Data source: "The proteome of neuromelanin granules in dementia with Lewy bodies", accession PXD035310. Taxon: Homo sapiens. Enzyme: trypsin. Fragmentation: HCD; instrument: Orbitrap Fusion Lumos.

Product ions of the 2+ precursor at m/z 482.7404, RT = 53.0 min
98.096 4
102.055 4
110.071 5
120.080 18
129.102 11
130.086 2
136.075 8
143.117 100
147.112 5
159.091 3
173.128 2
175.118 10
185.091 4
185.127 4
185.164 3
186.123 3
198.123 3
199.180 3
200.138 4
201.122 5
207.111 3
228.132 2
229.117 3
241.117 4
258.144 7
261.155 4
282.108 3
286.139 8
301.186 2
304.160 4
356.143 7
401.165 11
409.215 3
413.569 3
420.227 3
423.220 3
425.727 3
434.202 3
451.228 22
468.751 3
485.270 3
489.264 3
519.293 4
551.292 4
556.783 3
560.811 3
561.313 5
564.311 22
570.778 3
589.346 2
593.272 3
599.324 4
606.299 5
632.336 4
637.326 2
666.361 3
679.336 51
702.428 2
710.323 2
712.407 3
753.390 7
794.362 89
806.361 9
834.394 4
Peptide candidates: {"[+57.0215]-IDDIFER": "85%"}
Chemical formula: C42H65N11O15
Monoisotopic mass: 963.4662 Da
Precursor mass error: +0.1 ppm
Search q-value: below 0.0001
Source protein: Spectrin beta chain, non-erythrocytic 1 (SPTBN1, Q01082)
Location: 1541-1547
Protein's organism: Homo sapiens
Observed mass: 963.466 Da
Assignments:
imm(E): 102.055
imm(F): 120.080
a1: 143.117
y1: 175.118
internal DI-CO: 201.122
internal DI: 229.117
a2: 258.144
b2: 286.139
y2: 304.160
b3: 401.165
y3-NH3: 434.202
y3: 451.228
y4: 564.311
y5: 679.336
y6: 794.362